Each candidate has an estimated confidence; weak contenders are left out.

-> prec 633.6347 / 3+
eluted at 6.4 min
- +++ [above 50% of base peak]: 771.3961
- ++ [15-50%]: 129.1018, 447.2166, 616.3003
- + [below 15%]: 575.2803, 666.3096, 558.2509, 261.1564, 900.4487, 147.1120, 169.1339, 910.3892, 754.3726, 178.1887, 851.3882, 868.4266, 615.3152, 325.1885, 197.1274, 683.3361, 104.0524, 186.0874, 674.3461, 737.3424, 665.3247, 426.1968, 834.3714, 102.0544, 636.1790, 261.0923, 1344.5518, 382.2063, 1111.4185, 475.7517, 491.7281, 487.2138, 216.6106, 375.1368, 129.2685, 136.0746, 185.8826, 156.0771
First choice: QKDDPVANMEPVQGENK (0.99)
Modified residues: none
Molecular formula: C78H127N23O30S
Intensity explained: 79%
Neutral mass: 1897.882 Da
Assignments: 147.1120 [y1]; 261.1564 [y2]; 447.2166 [y4]; 575.2803 [y5]; 674.3461 [y6]; 771.3961 [y7]; 900.4487 [y8]; 487.2138 [b4]; 683.3361 [b6]; 754.3726 [b7]; 868.4266 [b8]; 129.1018 [y1-H2O]; 558.2509 [y5-NH3]; 665.3247 [b6-H2O]; 666.3096 [b6-NH3]; 737.3424 [b7-NH3]; 851.3882 [b8-NH3]; 426.1968 [b8-NH3(2+)]; 491.7281 [b9-NH3(2+)]; 169.1339 [internal-PV-CO]; 186.0874 [internal-AN]; 197.1274 [internal-PV]; 261.0923 [internal-ME]; 325.1885 [internal-PVQ]; 382.2063 [internal-PVAN]; 102.0544 [immonium E]; 104.0524 [immonium M]

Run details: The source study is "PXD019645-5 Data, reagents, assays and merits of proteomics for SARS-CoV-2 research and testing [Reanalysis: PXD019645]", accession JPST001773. The protease here was trypsin. Data were collected on Orbitrap Fusion Lumos.